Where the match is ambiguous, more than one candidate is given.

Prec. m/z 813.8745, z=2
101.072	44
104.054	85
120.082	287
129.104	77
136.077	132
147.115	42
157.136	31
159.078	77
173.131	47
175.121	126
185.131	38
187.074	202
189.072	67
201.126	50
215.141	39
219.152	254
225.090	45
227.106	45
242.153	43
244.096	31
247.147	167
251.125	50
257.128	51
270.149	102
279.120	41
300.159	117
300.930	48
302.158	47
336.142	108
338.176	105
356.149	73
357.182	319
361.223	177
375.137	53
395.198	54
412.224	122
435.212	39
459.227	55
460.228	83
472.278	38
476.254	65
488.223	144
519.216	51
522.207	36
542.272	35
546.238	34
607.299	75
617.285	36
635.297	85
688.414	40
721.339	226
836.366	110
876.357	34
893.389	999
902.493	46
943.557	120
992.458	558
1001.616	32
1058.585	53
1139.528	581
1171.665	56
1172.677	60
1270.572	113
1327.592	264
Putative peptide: DALGMFVGDNMDSVR - 0.99
PTMs: none | Formula: C67H107N19O24S2 | Calculated mass: 1625.7178 Da | Precursor mass error: +10.2 ppm | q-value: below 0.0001 | Measured neutral mass: 1625.734 Da | Order taken from the database: D1-A2, S13-V14
Interpreted peaks: 175.121 -> y1 | 361.223 -> y3 | 476.254 -> y4 | 607.299 -> y5 | 721.339 -> y6 | 836.366 -> y7 | 893.389 -> y8 | 992.458 -> y9 | 1139.528 -> y10 | 1270.572 -> y11 | 1327.592 -> y12 | 187.074 -> b2 | 300.159 -> b3 | 357.182 -> b4 | 488.223 -> b5 | 635.297 -> b6 | 459.227 -> y4-NH3 | 876.357 -> y8-NH3 | 617.285 -> b6-H2O | 159.078 -> a2 | 460.228 -> a5 | 157.136 -> int. AL-CO | 185.131 -> int. AL | 189.072 -> int. GM | 242.153 -> int. ALG | 251.125 -> int. MF-CO | 279.120 -> int. MF | 302.158 -> int. LGM | 336.142 -> int. GMF | 104.054 -> immonium M | 120.082 -> immonium F
Probably mixed in: VFMGAQPEEYIIDPDTELLKK (3+), giving 147.115 -> y1 | 247.147 -> b2 | 435.212 -> b4 | 943.557 -> y8 | 1058.585 -> y9 | 1171.665 -> y10

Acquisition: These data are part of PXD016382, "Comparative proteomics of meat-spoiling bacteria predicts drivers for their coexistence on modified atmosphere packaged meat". Sample details: material: bacterial cells; medium: meat simulation medium; time: exponential growth phase. The protease here was trypsin. MS2 spectra: HCD, acquired on Q Exactive HF-X.